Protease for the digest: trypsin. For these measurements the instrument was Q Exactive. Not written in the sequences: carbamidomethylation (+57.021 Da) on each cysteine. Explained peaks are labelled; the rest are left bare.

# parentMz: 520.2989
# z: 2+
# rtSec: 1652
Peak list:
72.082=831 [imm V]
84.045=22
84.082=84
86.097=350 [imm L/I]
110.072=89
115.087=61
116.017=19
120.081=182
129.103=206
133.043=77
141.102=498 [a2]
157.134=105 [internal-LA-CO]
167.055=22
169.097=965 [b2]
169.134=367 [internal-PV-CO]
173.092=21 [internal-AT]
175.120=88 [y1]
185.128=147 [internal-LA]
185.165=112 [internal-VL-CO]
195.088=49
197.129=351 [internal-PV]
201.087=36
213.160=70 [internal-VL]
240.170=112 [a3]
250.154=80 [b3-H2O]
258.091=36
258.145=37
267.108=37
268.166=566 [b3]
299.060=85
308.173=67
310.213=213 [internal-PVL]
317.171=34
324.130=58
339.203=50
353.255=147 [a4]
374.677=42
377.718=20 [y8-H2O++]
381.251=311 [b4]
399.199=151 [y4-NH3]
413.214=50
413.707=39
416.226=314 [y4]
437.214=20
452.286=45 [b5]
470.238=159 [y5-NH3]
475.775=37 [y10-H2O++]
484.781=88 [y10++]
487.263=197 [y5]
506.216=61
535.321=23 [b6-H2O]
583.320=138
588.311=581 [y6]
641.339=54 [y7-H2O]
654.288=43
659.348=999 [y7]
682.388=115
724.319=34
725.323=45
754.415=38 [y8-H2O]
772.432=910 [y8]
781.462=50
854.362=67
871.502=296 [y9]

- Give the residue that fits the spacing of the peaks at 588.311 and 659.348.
  The distance between the peaks is 71.037, which fits the residue mass of alanine (A), 71.037.

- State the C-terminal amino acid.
  That is arginine (R).

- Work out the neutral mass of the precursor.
  The m/z less the proton mass (1.00728), all multiplied by 2, is 1038.583 Da.

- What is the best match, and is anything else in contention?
  1) APVLATAPGSR - 0.99
Likely also present: FKDQPCVVIGHEK, 3+, precursor 519.60. Ions: 413.21 = y3; 583.32 = y5; 682.39 = y6; 781.46 = y7